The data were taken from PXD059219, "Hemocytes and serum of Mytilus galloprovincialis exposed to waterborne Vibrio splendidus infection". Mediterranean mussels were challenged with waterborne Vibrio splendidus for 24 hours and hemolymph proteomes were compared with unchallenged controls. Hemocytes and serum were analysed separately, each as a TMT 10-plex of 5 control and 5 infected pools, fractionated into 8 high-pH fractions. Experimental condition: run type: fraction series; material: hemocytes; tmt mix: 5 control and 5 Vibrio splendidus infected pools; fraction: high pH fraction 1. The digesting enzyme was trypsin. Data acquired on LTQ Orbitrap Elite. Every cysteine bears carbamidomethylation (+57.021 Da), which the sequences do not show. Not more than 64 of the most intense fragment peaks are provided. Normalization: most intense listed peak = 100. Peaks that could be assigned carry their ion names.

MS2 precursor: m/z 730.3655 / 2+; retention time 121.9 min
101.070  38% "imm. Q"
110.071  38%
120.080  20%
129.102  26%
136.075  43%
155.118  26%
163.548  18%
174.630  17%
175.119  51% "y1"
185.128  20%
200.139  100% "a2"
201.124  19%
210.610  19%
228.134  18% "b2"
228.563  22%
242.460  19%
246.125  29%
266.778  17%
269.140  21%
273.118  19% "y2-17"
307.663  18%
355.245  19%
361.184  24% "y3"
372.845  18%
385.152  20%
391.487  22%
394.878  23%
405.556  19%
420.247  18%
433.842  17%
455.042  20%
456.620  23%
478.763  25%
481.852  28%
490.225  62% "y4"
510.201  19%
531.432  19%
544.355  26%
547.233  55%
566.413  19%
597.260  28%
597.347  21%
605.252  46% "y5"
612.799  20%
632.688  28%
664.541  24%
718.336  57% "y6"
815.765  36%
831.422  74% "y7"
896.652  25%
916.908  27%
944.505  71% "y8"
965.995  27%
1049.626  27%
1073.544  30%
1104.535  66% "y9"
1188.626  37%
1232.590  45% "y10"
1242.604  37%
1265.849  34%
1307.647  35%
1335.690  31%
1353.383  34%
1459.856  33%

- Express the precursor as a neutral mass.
  That works out to 1458.716 Da: (m/z − 1.00728) × 2.

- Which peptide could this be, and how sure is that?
  NLQCLIIDEADR
Confidence in the match: very strong, 99%

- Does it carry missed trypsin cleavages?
  Missed cleavages: none.